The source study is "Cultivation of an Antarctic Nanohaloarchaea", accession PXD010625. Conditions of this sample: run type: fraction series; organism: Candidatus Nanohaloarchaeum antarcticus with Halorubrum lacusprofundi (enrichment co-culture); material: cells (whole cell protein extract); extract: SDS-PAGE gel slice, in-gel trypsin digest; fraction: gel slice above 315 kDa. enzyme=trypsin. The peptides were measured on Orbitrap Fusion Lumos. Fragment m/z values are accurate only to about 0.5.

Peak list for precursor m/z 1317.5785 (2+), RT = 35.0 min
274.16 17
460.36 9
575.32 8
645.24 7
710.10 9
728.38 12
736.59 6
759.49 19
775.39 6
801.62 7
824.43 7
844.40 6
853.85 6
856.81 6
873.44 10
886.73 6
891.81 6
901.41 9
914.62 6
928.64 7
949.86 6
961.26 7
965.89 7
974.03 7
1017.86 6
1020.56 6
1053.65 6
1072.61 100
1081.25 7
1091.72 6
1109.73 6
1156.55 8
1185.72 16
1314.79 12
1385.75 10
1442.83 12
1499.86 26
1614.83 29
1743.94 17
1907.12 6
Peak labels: 274.16 y2 +VR; 460.36 y4 +AD; 575.32 y5 +D; 759.49 y7 +AI; 1072.61 y10 +PTD; 1185.72 y11 +I; 1314.79 y12 +E; 1385.75 y13 +A; 1442.83 y14 +G; 1499.86 y15 +G; 1614.83 y16 +N(+0.98); 1743.94 y17 +E; 1907.12 y18 +Y; 728.38 b7; 1020.56 b9 +YE; 873.44 b8-H2O
Proposed sequence: TGSGFYDYEN(+0.98)GGAEIPTDAIDADVR
Match probability: 0.99
Runners-up: none
Monoisotopic mass: 2633.1405 Da | Precursor mass error: +0.7 ppm | Order taken from the database: T1-D7, P16-D18, A19-I20, A22-D23, V24-R25